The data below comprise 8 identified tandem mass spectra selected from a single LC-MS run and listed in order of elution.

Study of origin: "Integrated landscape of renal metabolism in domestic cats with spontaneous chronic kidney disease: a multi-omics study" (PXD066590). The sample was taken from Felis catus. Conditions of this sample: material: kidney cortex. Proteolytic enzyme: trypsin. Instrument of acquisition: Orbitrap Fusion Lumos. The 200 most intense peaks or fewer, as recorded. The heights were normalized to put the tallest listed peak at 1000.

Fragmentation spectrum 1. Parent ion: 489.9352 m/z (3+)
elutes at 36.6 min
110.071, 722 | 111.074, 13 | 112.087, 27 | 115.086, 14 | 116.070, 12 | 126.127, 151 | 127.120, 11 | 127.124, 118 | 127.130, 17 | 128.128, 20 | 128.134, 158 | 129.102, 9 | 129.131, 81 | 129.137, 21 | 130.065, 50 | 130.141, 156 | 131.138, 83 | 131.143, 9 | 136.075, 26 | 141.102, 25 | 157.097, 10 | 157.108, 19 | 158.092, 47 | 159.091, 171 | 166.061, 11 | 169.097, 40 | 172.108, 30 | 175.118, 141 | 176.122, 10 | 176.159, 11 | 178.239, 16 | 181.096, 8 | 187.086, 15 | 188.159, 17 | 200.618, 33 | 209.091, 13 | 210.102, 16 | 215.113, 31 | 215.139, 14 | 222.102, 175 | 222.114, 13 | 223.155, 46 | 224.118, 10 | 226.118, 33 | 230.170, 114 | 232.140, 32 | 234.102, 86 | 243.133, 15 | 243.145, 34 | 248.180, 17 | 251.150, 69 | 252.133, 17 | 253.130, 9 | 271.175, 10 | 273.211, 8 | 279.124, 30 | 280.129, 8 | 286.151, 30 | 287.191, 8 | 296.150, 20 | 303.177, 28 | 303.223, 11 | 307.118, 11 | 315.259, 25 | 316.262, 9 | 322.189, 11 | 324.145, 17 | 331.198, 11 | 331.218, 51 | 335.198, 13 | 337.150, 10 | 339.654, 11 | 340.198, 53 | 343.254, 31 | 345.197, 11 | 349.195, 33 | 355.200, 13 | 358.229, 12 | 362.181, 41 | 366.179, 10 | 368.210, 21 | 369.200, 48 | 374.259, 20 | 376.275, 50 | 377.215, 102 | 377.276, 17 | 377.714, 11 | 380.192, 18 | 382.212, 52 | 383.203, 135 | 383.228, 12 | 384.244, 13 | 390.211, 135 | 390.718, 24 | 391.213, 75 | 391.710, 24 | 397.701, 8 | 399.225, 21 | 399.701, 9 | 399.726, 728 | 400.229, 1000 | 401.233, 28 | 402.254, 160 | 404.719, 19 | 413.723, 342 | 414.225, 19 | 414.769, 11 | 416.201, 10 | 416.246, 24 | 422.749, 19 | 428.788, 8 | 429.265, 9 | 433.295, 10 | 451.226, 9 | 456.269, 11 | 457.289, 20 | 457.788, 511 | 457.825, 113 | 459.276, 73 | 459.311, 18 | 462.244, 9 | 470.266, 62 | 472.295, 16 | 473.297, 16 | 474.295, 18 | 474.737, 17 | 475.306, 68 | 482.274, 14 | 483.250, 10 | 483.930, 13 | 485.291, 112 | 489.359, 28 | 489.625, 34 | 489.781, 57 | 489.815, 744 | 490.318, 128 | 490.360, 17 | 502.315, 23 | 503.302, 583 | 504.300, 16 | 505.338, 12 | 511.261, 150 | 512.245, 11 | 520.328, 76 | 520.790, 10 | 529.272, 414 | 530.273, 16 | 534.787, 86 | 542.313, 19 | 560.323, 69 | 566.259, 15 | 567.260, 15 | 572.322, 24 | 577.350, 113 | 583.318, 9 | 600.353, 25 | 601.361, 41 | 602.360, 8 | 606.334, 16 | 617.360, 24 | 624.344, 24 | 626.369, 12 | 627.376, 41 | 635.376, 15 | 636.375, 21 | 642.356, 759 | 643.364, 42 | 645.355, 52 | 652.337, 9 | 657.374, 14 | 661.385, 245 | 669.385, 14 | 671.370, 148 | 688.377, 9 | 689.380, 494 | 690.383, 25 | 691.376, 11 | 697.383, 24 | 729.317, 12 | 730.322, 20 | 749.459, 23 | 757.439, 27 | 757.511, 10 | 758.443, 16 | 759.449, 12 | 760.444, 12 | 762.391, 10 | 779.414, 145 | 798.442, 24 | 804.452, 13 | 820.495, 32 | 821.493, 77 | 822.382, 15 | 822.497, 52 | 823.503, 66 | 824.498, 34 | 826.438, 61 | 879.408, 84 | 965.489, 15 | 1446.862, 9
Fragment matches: y1 +R at 175.12, y2 +G at 232.14, y3 +A at 303.18, y4 +P at 400.23, y4^2 at 200.62, y5 +E at 529.27, y6 +L at 642.36, y7 +H at 779.41, y7^2 at 390.21, y8 +W at 965.49, y8^2 at 483.25, b1 +[TMT6plex]-T at 331.22, b2 +A at 402.25, b3 +T at 503.30, b4 +W at 689.38, b5 +H at 826.44, b5^2 at 413.72, b6^2 +L at 470.27, b7^2 +E at 534.79, b8^2 +P at 583.32, y1-H2O at 157.11, y1-NH3 at 158.09, y2-NH3 at 215.11, y3-NH3 at 286.15, y4-NH3 at 383.20, y5-H2O at 511.26, y5-NH3 at 512.25, y6-H2O at 624.34, y7-NH3 at 762.39, y8-NH3^2 at 474.74, b2-H2O at 384.24, b3-H2O at 485.29, b4-H2O at 671.37, b5-H2O^2 at 404.72, a1 at 303.22, a2 at 374.26, a3 at 475.31, a4 at 661.39, a5 at 798.44, parent-H2O^3 at 483.93, int PA-CO at 141.10, int PA at 169.10, int LE-CO at 215.14, int HL-CO at 223.16, int PAG at 226.12, int LE at 243.13, int HL at 251.15, int WH-CO at 296.15, int WH at 324.15, int HLE-H2O at 362.18, int HLE at 380.19, immonium H at 110.07, immonium R-NH3 at 112.09, immonium W at 159.09, whole tag at 230.17, reporter at 126.13, reporter at 127.12, reporter at 127.12, reporter at 127.13, reporter at 128.13, reporter at 128.13, reporter at 129.13, reporter at 129.14, reporter at 130.14, reporter at 131.14, reporter at 131.14, immonium H+i at 111.07, y1+i at 176.12, y4+i at 401.23, b5^2+i at 414.23, y5+i at 530.27, y6+i at 643.36, b4+i at 690.38
Rank 1: [TMT6plex]-TATWHLEPAGR 99%
Formula: C63[13C]4H103N18[15N]O18 | Calculated monoisotopic mass: 1466.7833 Da | Mass error: +0.3 ppm | Observed mass: 1466.784 Da

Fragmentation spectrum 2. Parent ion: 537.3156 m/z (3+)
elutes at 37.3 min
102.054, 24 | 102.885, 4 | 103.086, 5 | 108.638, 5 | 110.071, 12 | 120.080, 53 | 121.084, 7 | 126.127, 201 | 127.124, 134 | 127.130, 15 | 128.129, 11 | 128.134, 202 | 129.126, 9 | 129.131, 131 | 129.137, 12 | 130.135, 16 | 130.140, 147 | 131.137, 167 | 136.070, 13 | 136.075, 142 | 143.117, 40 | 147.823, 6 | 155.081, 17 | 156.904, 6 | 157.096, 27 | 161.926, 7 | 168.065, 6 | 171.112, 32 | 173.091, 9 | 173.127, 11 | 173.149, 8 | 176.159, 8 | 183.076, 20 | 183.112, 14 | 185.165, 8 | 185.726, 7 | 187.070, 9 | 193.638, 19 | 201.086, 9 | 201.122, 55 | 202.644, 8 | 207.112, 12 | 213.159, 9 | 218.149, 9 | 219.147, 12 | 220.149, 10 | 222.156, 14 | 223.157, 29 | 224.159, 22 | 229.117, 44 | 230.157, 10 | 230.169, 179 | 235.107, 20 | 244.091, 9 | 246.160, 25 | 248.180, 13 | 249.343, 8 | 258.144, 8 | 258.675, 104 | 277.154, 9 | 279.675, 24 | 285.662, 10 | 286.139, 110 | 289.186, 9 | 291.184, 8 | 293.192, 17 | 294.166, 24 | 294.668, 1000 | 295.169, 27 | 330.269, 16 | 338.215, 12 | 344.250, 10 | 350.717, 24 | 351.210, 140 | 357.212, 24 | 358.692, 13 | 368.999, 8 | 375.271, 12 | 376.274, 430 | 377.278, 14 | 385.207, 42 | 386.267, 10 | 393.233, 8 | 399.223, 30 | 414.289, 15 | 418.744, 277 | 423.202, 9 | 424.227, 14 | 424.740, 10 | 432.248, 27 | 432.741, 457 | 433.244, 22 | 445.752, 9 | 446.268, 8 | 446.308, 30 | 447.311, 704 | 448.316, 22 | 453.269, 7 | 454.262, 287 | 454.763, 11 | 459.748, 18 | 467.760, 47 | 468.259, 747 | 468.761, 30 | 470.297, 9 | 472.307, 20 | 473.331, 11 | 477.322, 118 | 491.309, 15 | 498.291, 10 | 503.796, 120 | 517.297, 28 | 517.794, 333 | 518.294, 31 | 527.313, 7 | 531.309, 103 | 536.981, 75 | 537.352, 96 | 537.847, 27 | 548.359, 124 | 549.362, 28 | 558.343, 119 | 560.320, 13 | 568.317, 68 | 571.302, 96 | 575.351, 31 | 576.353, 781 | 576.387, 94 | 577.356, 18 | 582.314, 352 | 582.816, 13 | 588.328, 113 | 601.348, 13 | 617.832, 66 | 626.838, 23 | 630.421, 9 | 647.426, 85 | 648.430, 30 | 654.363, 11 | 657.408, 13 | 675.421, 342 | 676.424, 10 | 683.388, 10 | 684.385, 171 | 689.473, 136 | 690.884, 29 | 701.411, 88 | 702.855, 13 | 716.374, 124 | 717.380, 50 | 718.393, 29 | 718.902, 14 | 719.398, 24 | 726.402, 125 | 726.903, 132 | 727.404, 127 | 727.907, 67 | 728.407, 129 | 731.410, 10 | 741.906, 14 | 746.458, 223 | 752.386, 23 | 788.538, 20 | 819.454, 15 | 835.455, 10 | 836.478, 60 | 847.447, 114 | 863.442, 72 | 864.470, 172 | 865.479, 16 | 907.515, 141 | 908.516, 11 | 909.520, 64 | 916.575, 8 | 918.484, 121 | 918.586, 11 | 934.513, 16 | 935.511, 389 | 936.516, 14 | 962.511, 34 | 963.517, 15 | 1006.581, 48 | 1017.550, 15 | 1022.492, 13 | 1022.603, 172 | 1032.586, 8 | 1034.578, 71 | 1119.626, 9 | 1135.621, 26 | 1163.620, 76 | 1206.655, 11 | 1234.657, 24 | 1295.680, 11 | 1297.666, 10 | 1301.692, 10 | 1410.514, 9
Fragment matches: y1 +K[TMT6plex] at 376.27, y2 +A at 447.31, y3 +E at 576.35, y4 +V at 675.42, y4^2 at 338.22, y5 +A at 746.46, y6 +Y at 909.52, y7 +L at 1022.60, b1 +[TMT6plex]-R at 386.27, b1^2 at 193.64, b3 +SD at 588.33, b3^2 at 294.67, b4 +L at 701.41, b4^2 at 351.21, b5 +Y at 864.47, b5^2 at 432.74, b6 +A at 935.51, b6^2 at 468.26, b7 +V at 1034.58, b7^2 at 517.79, b8 +E at 1163.62, b8^2 at 582.31, b9 +A at 1234.66, b9^2 at 617.83, y3-H2O at 558.34, y3-H2O^2 at 279.68, y4-H2O at 657.41, y8-H2O at 1119.63, y9-H2O at 1206.66, b3-NH3 at 571.30, b3-H2O^2 at 285.66, b4-NH3 at 684.39, b5-NH3 at 847.45, b5-NH3^2 at 424.23, b6-NH3 at 918.48, b6-NH3^2 at 459.75, b7-NH3 at 1017.55, a5 at 836.48, a6 at 907.52, a7 at 1006.58, a8 at 1135.62, parent-H2O^3 at 531.31, int AV-CO at 143.12, int AV at 171.11, int EA-CO at 173.09, int EA-H2O at 183.08, int EA at 201.09, int DL-CO at 201.12, int YA-CO at 207.11, int DL at 229.12, int YA at 235.11, int LY at 277.15, immonium E at 102.05, immonium Y at 136.08, whole tag at 230.17, reporter at 126.13, reporter at 127.12, reporter at 127.13, reporter at 128.13, reporter at 128.13, reporter at 129.13, reporter at 129.13, reporter at 129.14, reporter at 130.14, reporter at 130.14, reporter at 131.14, b3^2+i at 295.17, y1+i at 377.28, b5^2+i at 433.24, y2+i at 448.32, b6^2+i at 468.76, b7^2+i at 518.29, y3+i at 577.36, b8^2+i at 582.82, y4+i at 676.42, b5+i at 865.48, a6+i at 908.52, b6+i at 936.52
Rank 1: [TMT6plex]-RSDLYAVEAK[TMT6plex] 99%
Formula: C66[13C]8H122N16[15N]2O21 | Calculated monoisotopic mass: 1608.9241 Da | Mass error: +0.5 ppm | Observed mass: 1608.925 Da

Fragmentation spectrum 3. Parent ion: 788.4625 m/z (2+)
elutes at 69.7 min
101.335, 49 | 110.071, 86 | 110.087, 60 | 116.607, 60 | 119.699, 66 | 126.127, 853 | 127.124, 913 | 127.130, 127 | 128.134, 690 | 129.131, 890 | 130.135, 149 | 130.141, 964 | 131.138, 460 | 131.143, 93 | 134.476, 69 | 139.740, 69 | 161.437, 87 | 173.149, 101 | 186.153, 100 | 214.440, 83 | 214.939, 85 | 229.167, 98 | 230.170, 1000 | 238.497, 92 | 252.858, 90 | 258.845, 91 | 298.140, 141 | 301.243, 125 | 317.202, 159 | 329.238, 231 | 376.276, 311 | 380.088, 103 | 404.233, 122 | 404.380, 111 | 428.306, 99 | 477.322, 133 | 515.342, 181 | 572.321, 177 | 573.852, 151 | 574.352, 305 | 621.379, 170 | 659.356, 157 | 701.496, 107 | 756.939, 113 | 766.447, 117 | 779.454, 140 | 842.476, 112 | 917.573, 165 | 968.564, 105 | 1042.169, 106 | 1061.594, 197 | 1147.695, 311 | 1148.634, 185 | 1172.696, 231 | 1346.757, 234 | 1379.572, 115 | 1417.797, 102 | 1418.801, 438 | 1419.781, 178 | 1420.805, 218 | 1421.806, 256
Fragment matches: y1 +K[TMT6plex] at 376.28, y2 +T at 477.32, y6 at 917.57, y9 +PAS at 1172.70, b1 +[TMT6plex]-S at 317.20, b2 +S at 404.23, b4 +PA at 572.32, b5 +S at 659.36, b8 +PVL at 968.56, parent-H2O^2 at 779.45, whole tag at 230.17, reporter at 126.13, reporter at 127.12, reporter at 127.13, reporter at 128.13, reporter at 129.13, reporter at 130.14, reporter at 130.14, reporter at 131.14, reporter at 131.14
Rank 1: [TMT6plex]-SSPASPVLMTK[TMT6plex] 99%
Formula: C64[13C]8H124N14[15N]2O20S | Calculated monoisotopic mass: 1574.9108 Da | Mass error: -0.2 ppm | Observed mass: 1574.910 Da

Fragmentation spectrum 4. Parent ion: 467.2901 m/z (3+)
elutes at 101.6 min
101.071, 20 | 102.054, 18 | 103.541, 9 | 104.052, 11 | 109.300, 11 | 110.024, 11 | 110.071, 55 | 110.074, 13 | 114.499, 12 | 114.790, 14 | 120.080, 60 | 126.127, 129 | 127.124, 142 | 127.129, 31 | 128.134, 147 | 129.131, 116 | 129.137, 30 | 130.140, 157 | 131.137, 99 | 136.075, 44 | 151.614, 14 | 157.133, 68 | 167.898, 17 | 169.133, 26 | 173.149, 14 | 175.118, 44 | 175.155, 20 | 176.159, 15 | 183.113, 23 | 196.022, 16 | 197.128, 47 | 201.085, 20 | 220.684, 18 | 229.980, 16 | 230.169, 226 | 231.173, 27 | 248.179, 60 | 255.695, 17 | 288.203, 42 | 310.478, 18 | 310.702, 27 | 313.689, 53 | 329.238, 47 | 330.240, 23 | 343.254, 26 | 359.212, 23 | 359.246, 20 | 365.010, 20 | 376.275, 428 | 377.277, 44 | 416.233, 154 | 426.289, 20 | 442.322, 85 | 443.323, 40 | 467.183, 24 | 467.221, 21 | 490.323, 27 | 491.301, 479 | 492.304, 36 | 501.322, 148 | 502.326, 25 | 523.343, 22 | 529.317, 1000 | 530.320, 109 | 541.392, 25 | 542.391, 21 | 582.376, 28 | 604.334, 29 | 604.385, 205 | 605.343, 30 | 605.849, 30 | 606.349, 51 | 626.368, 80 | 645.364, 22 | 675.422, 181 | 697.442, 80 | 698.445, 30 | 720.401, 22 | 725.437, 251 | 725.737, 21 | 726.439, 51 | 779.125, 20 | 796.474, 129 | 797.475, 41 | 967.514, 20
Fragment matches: y1 +K[TMT6plex] at 376.28, y2 +D at 491.30, y3 +L at 604.39, y4 +A at 675.42, b1 +[TMT6plex]-E at 359.21, b2 +G at 416.23, b3 +L at 529.32, b4 +P at 626.37, b5 +V at 725.44, b6 +A at 796.47, y1-NH3 at 359.25, a3 at 501.32, a5 at 697.44, int PV-CO at 169.13, int PV at 197.13, immonium E at 102.05, whole tag at 230.17, reporter at 126.13, reporter at 127.12, reporter at 127.13, reporter at 128.13, reporter at 129.13, reporter at 129.14, reporter at 130.14, reporter at 131.14, whole tag+i at 231.17, y1+i at 377.28, y2+i at 492.30, a3+i at 502.33, b3+i at 530.32, a5+i at 698.45, b5+i at 726.44, b6+i at 797.48
Rank 1: [TMT6plex]-EGLPVALDK[TMT6plex] 99%
Formula: C58[13C]8H112N12[15N]2O18 | Calculated monoisotopic mass: 1398.8488 Da | Mass error: -0.2 ppm | Observed mass: 1398.848 Da

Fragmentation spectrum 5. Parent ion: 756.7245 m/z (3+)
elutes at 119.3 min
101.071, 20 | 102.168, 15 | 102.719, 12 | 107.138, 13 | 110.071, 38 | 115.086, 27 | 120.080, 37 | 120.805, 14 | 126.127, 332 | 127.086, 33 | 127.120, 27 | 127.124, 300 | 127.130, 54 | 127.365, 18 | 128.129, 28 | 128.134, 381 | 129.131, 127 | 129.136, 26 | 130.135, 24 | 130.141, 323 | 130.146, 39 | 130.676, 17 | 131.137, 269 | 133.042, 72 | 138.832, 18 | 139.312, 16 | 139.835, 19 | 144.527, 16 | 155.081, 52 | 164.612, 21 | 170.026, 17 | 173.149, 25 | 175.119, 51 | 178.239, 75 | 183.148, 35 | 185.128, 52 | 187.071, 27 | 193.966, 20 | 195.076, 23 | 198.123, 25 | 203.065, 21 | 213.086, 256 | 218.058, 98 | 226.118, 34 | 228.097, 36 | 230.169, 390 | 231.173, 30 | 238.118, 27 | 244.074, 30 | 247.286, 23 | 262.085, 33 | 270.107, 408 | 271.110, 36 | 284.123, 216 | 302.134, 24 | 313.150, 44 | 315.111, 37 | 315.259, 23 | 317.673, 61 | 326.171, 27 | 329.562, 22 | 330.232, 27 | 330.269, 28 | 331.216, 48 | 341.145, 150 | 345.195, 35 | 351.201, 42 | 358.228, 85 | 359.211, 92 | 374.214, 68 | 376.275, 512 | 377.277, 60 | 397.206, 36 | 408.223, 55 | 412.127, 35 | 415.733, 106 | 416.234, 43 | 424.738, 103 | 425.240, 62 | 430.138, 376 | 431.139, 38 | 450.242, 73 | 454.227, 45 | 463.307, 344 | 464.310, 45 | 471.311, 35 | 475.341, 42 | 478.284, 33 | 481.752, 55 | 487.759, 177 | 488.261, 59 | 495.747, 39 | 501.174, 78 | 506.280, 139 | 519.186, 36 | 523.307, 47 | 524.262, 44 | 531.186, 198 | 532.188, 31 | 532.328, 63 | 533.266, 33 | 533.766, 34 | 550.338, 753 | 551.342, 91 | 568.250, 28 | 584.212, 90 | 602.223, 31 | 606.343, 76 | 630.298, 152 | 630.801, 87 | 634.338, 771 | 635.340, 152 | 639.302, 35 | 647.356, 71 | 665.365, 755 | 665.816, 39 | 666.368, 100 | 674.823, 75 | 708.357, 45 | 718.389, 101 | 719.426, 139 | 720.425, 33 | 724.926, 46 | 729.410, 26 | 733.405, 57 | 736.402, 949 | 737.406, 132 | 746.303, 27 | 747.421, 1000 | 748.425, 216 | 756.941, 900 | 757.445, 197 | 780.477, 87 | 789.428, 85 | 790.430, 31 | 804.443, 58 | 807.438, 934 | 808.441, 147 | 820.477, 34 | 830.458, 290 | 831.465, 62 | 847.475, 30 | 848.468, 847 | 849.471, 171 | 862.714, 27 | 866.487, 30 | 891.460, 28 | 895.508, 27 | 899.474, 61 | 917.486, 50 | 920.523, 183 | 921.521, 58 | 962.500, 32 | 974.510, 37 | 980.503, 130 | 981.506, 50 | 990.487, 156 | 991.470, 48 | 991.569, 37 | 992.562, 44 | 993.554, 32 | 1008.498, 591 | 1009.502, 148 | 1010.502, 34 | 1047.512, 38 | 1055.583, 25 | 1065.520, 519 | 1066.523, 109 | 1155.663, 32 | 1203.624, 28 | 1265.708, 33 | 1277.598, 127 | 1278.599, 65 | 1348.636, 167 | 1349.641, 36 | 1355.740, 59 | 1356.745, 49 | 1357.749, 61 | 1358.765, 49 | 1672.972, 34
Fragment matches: y1 +K[TMT6plex] at 376.28, y2 +S at 463.31, y3 +S at 550.34, y4 +D at 665.37, y5 +A at 736.40, y6 +A at 807.44, y7 +L at 920.52, b1 +[TMT6plex]-E at 359.21, b2 +F at 506.28, b3 +Q at 634.34, b4 +I at 747.42, b5 +T at 848.47, b6 +C[Carbamidomethyl] at 1008.50, b7 +G at 1065.52, b9 +PD at 1277.60, b10 +A at 1348.64, y3-H2O at 532.33, y4-H2O at 647.36, y5-H2O at 718.39, y6-H2O at 789.43, b4-H2O at 729.41, b5-H2O at 830.46, b6-H2O at 990.49, b6-NH3 at 991.47, b7-H2O at 1047.51, a1 at 331.22, a2 at 478.28, a3 at 606.34, a4 at 719.43, a5 at 820.48, a6 at 980.50, int GP-CO at 127.09, int GP at 155.08, int AL at 185.13, int DA at 187.07, int DS at 203.07, int PD at 213.09, int C[Carbamidomethyl]G at 218.06, int TC[Carbamidomethyl]-H2O at 244.07, int TC[Carbamidomethyl] at 262.09, int GPD at 270.11, int PDA at 284.12, int C[Carbamidomethyl]GP at 315.11, int GPDA at 341.15, int PDAL at 397.21, int C[Carbamidomethyl]GPD at 430.14, immonium Q at 101.07, immonium F at 120.08, immonium C(cam) at 133.04, whole tag at 230.17, reporter at 126.13, reporter at 127.12, reporter at 127.12, reporter at 127.13, reporter at 128.13, reporter at 128.13, reporter at 129.13, reporter at 129.14, reporter at 130.14, reporter at 130.14, reporter at 130.15, reporter at 131.14, whole tag+i at 231.17, int GPD+i at 271.11, y1+i at 377.28, int C[Carbamidomethyl]GPD+i at 431.14, y2+i at 464.31, y3+i at 551.34, b3+i at 635.34, y4+i at 666.37, a4+i at 720.43, y5+i at 737.41, b4+i at 748.43, y6-H2O+i at 790.43, y6+i at 808.44, b5-H2O+i at 831.47, b5+i at 849.47, y7+i at 921.52, a6+i at 981.51, b6+i at 1009.50, b6+2i at 1010.50, b7+i at 1066.52, b9+i at 1278.60, b10+i at 1349.64
Rank 1: [TMT6plex]-EFQITC[Carbamidomethyl]GPDALAADSSK[TMT6plex] 99%
Formula: C92[13C]8H160N22[15N]2O33S | Calculated monoisotopic mass: 2267.1509 Da | Mass error: +0.3 ppm | Observed mass: 2267.152 Da

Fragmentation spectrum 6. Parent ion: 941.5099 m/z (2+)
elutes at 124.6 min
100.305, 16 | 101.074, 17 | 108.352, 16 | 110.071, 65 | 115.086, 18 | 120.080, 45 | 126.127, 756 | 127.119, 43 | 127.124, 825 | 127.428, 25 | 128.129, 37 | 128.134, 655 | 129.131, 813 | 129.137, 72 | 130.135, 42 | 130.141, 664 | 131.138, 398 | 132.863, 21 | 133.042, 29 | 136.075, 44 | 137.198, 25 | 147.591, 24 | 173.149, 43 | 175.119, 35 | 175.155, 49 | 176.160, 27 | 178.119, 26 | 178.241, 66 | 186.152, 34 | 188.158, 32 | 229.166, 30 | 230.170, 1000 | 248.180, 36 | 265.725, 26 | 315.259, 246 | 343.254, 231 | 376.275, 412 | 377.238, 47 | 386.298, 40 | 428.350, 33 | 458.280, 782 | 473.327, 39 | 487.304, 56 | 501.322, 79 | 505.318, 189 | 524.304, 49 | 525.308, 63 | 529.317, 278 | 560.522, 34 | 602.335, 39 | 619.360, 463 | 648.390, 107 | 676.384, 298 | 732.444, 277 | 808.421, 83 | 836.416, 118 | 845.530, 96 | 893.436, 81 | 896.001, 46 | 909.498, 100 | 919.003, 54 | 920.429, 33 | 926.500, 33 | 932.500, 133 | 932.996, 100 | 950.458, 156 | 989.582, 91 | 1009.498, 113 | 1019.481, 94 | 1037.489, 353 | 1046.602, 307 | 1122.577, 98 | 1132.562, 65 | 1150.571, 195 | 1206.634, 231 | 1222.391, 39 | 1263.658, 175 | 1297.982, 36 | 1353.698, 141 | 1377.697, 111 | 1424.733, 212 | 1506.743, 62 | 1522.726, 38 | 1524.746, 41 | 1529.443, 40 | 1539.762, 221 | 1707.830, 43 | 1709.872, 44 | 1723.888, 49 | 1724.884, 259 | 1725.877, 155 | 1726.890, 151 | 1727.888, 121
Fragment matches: y1 +K[TMT6plex] at 376.28, y2 +E at 505.32, y3 +N at 619.36, y4 +I at 732.44, y5 +I at 845.53, y7 +GS at 989.58, y8 +G at 1046.60, y9 +C[Carbamidomethyl] at 1206.63, y10 +F at 1353.70, y11 +A at 1424.73, y12 +D at 1539.76, b1 +[TMT6plex]-I at 343.25, b2 +D at 458.28, b3 +A at 529.32, b4 +F at 676.38, b5 +C[Carbamidomethyl] at 836.42, b6 +G at 893.44, b7 +G at 950.46, b8 +S at 1037.49, b9 +I at 1150.57, b10 +I at 1263.66, b11 +N at 1377.70, b12 +E at 1506.74, y2-H2O at 487.30, y3-NH3 at 602.34, y12-NH3 at 1522.73, b8-H2O at 1019.48, b9-H2O at 1132.56, a1 at 315.26, a3 at 501.32, a4 at 648.39, a5 at 808.42, a8 at 1009.50, a9 at 1122.58, parent-H2O^2 at 932.50, immonium F at 120.08, immonium C(cam) at 133.04, whole tag at 230.17, reporter at 126.13, reporter at 127.12, reporter at 127.12, reporter at 128.13, reporter at 128.13, reporter at 129.13, reporter at 129.14, reporter at 130.14, reporter at 130.14, reporter at 131.14, parent-H2O^2+i at 933.00
Rank 1: [TMT6plex]-IDAFC[Carbamidomethyl]GGSIINEK[TMT6plex] 99%
Formula: C77[13C]8H138N18[15N]2O25S | Calculated monoisotopic mass: 1881.0072 Da | Mass error: -1.0 ppm | Observed mass: 1881.005 Da

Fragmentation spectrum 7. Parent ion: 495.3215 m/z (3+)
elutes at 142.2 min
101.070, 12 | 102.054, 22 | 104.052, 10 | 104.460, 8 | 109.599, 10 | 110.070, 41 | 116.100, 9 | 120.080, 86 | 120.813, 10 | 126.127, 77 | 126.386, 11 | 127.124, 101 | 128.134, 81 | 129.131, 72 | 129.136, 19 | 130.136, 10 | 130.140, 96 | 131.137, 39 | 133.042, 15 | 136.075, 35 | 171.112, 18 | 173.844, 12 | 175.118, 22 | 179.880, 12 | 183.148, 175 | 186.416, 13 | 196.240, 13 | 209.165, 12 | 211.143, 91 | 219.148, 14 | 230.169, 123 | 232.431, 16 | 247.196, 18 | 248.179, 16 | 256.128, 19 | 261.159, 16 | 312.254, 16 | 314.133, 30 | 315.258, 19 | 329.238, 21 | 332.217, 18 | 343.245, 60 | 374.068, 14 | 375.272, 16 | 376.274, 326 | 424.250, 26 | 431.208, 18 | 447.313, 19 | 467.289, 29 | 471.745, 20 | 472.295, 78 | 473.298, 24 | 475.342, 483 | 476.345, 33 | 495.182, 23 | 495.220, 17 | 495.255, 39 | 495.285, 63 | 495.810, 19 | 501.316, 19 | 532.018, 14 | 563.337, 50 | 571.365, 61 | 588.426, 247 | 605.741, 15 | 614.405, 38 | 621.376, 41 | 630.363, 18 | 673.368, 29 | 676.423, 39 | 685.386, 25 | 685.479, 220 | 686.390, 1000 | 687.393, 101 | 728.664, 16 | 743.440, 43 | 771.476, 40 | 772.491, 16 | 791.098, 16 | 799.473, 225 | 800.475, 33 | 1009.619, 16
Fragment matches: y1 +K[TMT6plex] at 376.27, y2 +V at 475.34, y3 +L at 588.43, y4 +P at 685.48, y4^2 at 343.25, b2 +[TMT6plex]-LE at 472.30, b3 +V at 571.37, b4 +D at 686.39, b5 +I at 799.47, b7 +PL at 1009.62, a1 at 315.26, a5 at 771.48, int IP-CO at 183.15, int IP at 211.14, immonium E at 102.05, whole tag at 230.17, reporter at 126.13, reporter at 127.12, reporter at 128.13, reporter at 129.13, reporter at 129.14, reporter at 130.14, reporter at 130.14, reporter at 131.14, b2+i at 473.30, y2+i at 476.35, b4+i at 687.39, b5+i at 800.48
Rank 1: [TMT6plex]-LEVDIPLVK[TMT6plex] 99%
Formula: C64[13C]8H124N12[15N]2O18 | Calculated monoisotopic mass: 1482.9427 Da | Mass error: -0.0 ppm | Observed mass: 1482.943 Da

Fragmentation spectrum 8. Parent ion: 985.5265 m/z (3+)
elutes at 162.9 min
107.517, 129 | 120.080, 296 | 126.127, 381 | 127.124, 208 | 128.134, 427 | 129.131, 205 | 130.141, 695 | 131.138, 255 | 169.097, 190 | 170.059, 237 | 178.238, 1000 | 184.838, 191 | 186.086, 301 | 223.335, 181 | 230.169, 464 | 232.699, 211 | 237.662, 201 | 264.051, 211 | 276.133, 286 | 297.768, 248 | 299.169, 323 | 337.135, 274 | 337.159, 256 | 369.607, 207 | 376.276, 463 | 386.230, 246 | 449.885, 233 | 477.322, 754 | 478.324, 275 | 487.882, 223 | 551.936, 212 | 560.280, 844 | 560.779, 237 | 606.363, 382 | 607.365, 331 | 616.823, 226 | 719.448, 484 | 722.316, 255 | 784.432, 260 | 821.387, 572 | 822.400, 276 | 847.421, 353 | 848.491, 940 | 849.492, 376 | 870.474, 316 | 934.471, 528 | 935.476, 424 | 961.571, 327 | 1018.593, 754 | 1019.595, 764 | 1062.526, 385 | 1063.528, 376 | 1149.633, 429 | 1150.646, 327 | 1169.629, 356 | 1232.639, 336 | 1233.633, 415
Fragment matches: y1 +K[TMT6plex] at 376.28, y2 +T at 477.32, y3 +E at 606.36, y4 +I at 719.45, y5 +E at 848.49, y6 +I at 961.57, y7 +G at 1018.59, y8 +M at 1149.63, b4 at 722.32, b5 +V at 821.39, b6 +I at 934.47, b7 +Q at 1062.53, b9 +GL at 1232.64, b6-CH4SO at 870.47, int QG at 186.09, int FQ at 276.13, int IQG at 299.17, immonium F at 120.08, whole tag at 230.17, reporter at 126.13, reporter at 127.12, reporter at 128.13, reporter at 129.13, reporter at 130.14, reporter at 131.14, y2+i at 478.32, y5+i at 849.49, b6+i at 935.48, y7+i at 1019.60, b7+i at 1063.53, y8+i at 1150.65, b9+i at 1233.63
Rank 1: [TMT6plex]-M[Oxidation]EESVIQGLFQQGLMGIEIETK[TMT6plex] 99%
Formula: C124[13C]8H218N28[15N]2O41S2 | Calculated monoisotopic mass: 2953.5546 Da | Mass error: +1.0 ppm | Observed mass: 2953.558 Da